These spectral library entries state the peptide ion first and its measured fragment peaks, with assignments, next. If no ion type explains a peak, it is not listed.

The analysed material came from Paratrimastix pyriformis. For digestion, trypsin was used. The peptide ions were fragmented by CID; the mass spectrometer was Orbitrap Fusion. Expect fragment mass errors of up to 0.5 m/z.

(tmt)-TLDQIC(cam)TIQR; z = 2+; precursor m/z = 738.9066
286.32, 36 y2-NH3
331.27, 80 b1
444.41, 58 b2
517.32, 42 y4
559.37, 876 b3
560.45, 94 b3 isotope
677.33, 106 y5
687.36, 195 b4
730.04, 466 p-H2O²⁺
800.44, 168 b5
901.40, 101 y7-NH3
918.70, 999 y7
932.51, 28 a6
960.55, 100 b6
1015.52, 35 y8-H2O
1033.61, 192 y8
1043.54, 76 b7-H2O
1061.61, 139 b7
1146.74, 131 y9
1147.76, 28 y9 isotope
1156.70, 69 b8-H2O
1174.74, 119 b8
1302.88, 151 b9
Confidence in the match: 99%

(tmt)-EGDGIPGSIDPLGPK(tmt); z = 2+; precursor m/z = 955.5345
376.30, 35 y1
473.31, 90 y2
474.35, 35 y2 isotope
530.32, 154 y3
531.24, 409 b3
532.23, 125 b3 isotope
588.18, 141 b4
589.23, 56 b4 isotope
673.31, 188 a5
701.30, 453 b5
702.33, 208 b5 isotope
722.44, 36 y5-H2O
740.46, 999 y5
741.49, 615 y5 isotope
942.49, 28 b8
943.45, 20 b8 isotope
1153.56, 26 b10-NH3
1154.67, 16 b10-NH3 isotope
1170.66, 597 b10
1209.79, 315 y10
1380.01, 139 y12
1380.92, 251 b12
1381.99, 112 b12 isotope
1437.80, 26 b13
Confidence in the match: 99%

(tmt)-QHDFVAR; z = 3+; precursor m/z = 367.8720
110.17, 41 immonium H
175.10, 41 y1
246.25, 102 y2
248.23, 325 b2²⁺
305.74, 999 b3²⁺
345.32, 302 y3
358.36, 143 b1
359.32, 46 b1 isotope
362.00, 333 p-H2O³⁺
379.30, 143 b4²⁺
428.79, 51 b5²⁺
464.44, 22 b6²⁺
492.31, 396 y4
493.34, 62 y4 isotope
495.30, 87 b2
496.28, 17 b2 isotope
607.35, 257 y5
608.36, 41 y5 isotope
610.29, 39 b3
Confidence in the match: 99%

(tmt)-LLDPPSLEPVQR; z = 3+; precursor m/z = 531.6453
303.26, 29 y2
371.16, 23 y6²⁺
426.82, 33 b6²⁺
463.19, 48 y8²⁺
474.34, 230 b7-H2O²⁺
483.32, 49 b7²⁺
499.34, 372 y4
500.33, 56 y4 isotope
502.91, 999 y9-H2O²⁺
511.87, 182 y9²⁺
525.54, 270 p-H2O³⁺
538.85, 50 b8-H2O²⁺
547.96, 146 b8²⁺
571.38, 607 b3
572.46, 59 b3 isotope
628.32, 110 y5
629.37, 21 y5 isotope
668.38, 94 b4
828.59, 74 y7
852.50, 62 b6
965.72, 24 b7
1094.66, 25 b8
Confidence in the match: 99%